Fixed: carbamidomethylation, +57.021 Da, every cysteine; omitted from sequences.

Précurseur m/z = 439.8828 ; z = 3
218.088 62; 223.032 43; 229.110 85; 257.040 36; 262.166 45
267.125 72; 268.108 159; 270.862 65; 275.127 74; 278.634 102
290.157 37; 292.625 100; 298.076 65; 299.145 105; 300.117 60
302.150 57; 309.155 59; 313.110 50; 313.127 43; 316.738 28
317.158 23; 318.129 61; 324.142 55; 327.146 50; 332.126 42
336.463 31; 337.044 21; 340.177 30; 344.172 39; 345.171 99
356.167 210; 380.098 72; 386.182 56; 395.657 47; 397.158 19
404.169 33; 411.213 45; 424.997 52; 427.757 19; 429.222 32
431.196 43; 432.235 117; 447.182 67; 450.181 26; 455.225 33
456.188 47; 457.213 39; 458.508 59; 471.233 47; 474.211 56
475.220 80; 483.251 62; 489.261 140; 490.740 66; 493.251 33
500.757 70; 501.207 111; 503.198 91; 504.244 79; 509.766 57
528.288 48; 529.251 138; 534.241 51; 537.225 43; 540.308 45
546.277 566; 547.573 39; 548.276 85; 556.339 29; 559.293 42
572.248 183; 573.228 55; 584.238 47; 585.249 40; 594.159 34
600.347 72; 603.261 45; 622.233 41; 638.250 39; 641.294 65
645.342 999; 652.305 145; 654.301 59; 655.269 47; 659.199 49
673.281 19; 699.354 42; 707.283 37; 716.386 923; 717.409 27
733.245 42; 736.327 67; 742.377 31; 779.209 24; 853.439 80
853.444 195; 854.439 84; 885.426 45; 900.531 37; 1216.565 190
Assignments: y3 at 432.235, y4 at 489.261, y5 at 546.277, y6 at 645.342, y7 at 716.386, y8 at 853.444, y9 2+ at 500.757, y11 at 1216.565, b3 at 318.129, y2-NH3 at 344.172, y5-NH3 at 529.251, y7-NH3 at 699.354, b3-H2O at 300.117, b4-H2O at 447.182, b5-H2O at 584.238, b5-H2O 2+ at 292.625, internal TFH at 386.182, internal DTFH at 501.207, y8 iso1 at 854.439
Ranking:
  TDTFHAVGGAWR, confident
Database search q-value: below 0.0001
Organism: Caulobacter vibrioides
Observed mass: 1316.627 Da

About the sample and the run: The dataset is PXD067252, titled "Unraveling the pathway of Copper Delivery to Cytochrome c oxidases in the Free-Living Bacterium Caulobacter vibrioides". In terms of species, the sample is from Caulobacter vibrioides NA1000. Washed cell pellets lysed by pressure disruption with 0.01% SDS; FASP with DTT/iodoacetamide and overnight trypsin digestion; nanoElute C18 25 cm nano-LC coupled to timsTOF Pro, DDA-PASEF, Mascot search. Sample conditions: strain: NA1000; material: whole cells. The protein sample was treated with trypsin for digestion. The experiment used timsTOF Pro as its mass spectrometer.